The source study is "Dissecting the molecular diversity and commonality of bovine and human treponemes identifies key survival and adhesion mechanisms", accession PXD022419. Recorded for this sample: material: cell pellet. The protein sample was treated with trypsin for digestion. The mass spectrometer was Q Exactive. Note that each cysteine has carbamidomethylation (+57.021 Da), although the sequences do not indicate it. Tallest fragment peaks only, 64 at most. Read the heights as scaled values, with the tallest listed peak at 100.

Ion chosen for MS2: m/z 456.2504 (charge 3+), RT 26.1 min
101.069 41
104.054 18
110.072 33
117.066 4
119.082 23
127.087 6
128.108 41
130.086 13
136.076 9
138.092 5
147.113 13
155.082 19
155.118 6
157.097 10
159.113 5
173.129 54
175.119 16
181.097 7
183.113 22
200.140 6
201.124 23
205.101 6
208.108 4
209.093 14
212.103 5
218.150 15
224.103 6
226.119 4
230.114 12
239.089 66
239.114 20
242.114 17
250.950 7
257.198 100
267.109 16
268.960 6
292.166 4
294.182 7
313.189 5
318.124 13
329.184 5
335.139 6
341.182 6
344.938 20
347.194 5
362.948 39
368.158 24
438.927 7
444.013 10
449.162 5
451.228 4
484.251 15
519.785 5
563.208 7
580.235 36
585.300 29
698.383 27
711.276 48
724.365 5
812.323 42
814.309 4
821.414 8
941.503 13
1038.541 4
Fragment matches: 173.129 (a2), 110.072 (immonium H), 585.300 (y5), 698.383 (y6), 368.158 (internal-THE), 201.124 (b2), 183.113 (b2-H2O), 242.114 (internal-PGS), 218.150 (y2), 484.251 (y4), 147.113 (y1), 941.503 (y9), 130.086 (y1-NH3), 224.103 (internal-PGS-H2O), 341.182 (y6-NH3(2+)), 200.140 (y2-H2O), 519.785 (y10(2+)), 329.184 (b3), 347.194 (y3)
Leading candidate: VTQPGSVITHEAK
Match probability: 99%
PTMs: none | Formula: C59H99N17O20 | Theoretical neutral mass: 1365.7252 Da | Mass error: +3.0 ppm | Explained intensity: 31% | Bonds covered: 9 of 12 | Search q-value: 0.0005 | Protein match: Acetate kinase (ackA, A0AA87TG05) | Order taken from the database: V1-T2, G5-V7